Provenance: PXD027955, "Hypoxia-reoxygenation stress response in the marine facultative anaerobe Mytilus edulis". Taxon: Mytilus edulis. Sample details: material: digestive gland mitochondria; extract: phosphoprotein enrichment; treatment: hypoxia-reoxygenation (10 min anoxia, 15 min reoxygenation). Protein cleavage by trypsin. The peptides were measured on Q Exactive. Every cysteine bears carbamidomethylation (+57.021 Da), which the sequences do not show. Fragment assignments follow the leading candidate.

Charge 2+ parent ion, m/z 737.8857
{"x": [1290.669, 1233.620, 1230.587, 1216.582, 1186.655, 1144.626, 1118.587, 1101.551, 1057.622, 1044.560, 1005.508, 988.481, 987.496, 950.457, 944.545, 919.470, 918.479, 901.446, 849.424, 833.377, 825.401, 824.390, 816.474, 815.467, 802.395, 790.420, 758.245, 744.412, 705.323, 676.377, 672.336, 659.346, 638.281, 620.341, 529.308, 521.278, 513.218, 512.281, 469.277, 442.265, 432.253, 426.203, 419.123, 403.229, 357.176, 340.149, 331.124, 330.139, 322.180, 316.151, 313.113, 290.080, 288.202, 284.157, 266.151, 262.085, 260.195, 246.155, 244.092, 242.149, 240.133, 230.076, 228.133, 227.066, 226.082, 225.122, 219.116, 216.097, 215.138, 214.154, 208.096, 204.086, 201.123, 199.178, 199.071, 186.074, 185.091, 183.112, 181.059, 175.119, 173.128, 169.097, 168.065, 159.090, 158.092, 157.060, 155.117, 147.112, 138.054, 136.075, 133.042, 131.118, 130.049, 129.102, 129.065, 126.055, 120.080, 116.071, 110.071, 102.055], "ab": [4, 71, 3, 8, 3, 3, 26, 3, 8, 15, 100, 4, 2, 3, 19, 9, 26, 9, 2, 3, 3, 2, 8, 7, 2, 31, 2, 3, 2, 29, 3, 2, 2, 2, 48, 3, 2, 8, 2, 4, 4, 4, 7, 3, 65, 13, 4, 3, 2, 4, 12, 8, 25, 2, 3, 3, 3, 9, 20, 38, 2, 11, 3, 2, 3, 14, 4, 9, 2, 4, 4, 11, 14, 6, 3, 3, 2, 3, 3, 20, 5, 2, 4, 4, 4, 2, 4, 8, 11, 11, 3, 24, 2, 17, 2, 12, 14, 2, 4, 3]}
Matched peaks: 1005.51 -> y9, 1233.62 -> y11, 357.18 -> b3, 529.31 -> y5, 242.15 -> b2, 790.42 -> y7, 676.38 -> y6, 918.48 -> y8, 1118.59 -> y10, 244.09 -> int(QD), 175.12 -> y1, 225.12 -> b2-NH3, 120.08 -> imm. F, 201.12 -> int(IS), 340.15 -> b3-NH3, 216.10 -> int(SQ), 246.16 -> y2, 901.45 -> y8-NH3, 512.28 -> y5-NH3, 1216.58 -> y11-NH3, 173.13 -> int(IS-CO), 432.25 -> y4, 316.15 -> int(DIS), 214.15 -> a2, 158.09 -> y1-NH3, 988.48 -> y9-NH3, 672.34 -> y12-H2O++, 183.11 -> int(IS-H2O), 330.14 -> int(SQN), 987.50 -> y9-H2O, 659.35 -> y6-NH3, 185.09 -> int(PS)
First choice: LQDISQNFPSVAR
Estimated confidence: very high
PTMs: none; Calculated mass: 1473.7576 Da; Precursor mass error: -0.5 ppm; Intensity explained: 62%; Cleavages seen: 10 of 12; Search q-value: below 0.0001; From protein: HUGT (MEDL_42538, A0A8S3T7P7); Measured neutral mass: 1473.757 Da; Order taken from the database: L1-Q2, S10-V11